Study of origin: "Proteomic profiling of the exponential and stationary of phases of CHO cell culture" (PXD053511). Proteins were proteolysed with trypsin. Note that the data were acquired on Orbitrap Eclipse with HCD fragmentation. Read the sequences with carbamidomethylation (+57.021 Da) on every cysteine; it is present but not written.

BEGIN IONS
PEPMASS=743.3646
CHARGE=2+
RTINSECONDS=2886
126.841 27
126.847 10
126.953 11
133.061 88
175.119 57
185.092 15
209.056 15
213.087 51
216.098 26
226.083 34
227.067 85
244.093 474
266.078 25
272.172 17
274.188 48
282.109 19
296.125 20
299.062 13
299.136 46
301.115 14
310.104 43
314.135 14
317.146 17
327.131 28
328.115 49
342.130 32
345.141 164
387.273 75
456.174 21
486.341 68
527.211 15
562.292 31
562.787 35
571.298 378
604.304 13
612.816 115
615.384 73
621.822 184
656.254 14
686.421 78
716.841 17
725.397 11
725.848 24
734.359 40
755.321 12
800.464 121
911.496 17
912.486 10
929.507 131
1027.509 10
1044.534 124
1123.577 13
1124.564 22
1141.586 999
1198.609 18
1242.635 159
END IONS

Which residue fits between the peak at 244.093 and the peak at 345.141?
Peak-to-peak difference 101.048; matches threonine (T), residue mass 101.048.

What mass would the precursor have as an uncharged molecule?
With 1.00728 as the proton mass, (m/z − 1.00728) × 2 = 1484.715 Da.

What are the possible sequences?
{"DQTPDENAEVIVR": "firm"}

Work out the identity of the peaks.
175.119 (y1 +R) | 274.188 (y2 +V) | 387.273 (y3 +I) | 486.341 (y4 +V) | 615.384 (y5 +E) | 686.421 (y6 +A) | 800.464 (y7 +N) | 929.507 (y8 +E) | 1044.534 (y9 +D) | 1141.586 (y10 +P) | 571.298 (y10^2+) | 1242.635 (y11 +T) | 621.822 (y11^2+) | 244.093 (b2 +DQ) | 345.141 (b3 +T) | 911.496 (y8-H2O) | 912.486 (y8-NH3) | 1027.509 (y9-NH3) | 1123.577 (y10-H2O) | 1124.564 (y10-NH3) | 562.292 (y10-H2O^2+) | 562.787 (y10-NH3^2+) | 612.816 (y11-H2O^2+) | 226.083 (b2-H2O) | 227.067 (b2-NH3) | 327.131 (b3-H2O) | 328.115 (b3-NH3) | 216.098 (a2) | 317.146 (a3) | 734.359 (parent-H2O^2+) | 185.092 (internal-PD-CO) | 213.087 (internal-PD) | 296.125 (internal-TPD-H2O) | 314.135 (internal-TPD) | 342.130 (internal-PDE) | 456.174 (internal-PDEN) | 527.211 (internal-PDENA) | 656.254 (internal-PDENAE)

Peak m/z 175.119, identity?
The peak at m/z 175.119 is y1: the last residue (R), charge 1+.